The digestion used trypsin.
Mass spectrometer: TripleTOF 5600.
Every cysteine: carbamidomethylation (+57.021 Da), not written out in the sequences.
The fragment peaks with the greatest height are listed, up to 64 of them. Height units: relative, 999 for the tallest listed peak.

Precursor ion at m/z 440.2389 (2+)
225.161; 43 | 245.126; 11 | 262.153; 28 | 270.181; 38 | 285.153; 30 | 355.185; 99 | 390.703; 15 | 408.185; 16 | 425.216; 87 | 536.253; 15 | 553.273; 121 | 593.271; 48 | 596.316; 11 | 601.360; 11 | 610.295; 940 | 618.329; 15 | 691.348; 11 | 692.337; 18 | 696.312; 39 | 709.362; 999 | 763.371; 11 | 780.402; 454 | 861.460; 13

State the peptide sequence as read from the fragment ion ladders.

Precursor record: m/z 440.2389 | charge 2+ | neutral mass 878.463 Da.

y series, C-terminal end first, starting from the mass of water plus a proton (19.018):
y2 262.153: +243.135 = perhaps D + K, or R + S (order unknown)
y3 425.216: +163.063 = Y
y4 553.273: +128.057 = Q
y5 610.295: +57.022 = G
y6 709.362: +99.067 = V
y7 780.402: +71.040 = A
What is left from the last y ion to MH+: 99.07 = V

Reading the b ions from the N-terminus, with a proton (1.007) as the start:
b 270.181: +269.174 = perhaps L/I + R (order unknown)
b 618.329: +348.148 = an unassigned stretch
MH+ less water exceeds the last b ion by 243.13, corresponding to perhaps D + K, or R + S (order unknown)

Reading, N- to C-terminus: VAVGQY<gap 243.135> (unresolved stretches are given as masses).

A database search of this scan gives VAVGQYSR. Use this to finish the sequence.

- SR: calculated 243.133, observed 243.135
Total: 878.461 Da calculated, 878.463 Da from the precursor.

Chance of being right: 99%
Identified fragments: 262.153 is y2, 425.216 is y3, 553.273 is y4, 610.295 is y5, 709.362 is y6, 355.185 is y6 2+, 780.402 is y7, 390.703 is y7 2+, 270.181 is b3, 618.329 is b6, 245.126 is y2-NH3, 408.185 is y3-NH3, 536.253 is y4-NH3, 593.271 is y5-NH3, 691.348 is y6-H2O, 692.337 is y6-NH3, 763.371 is y7-NH3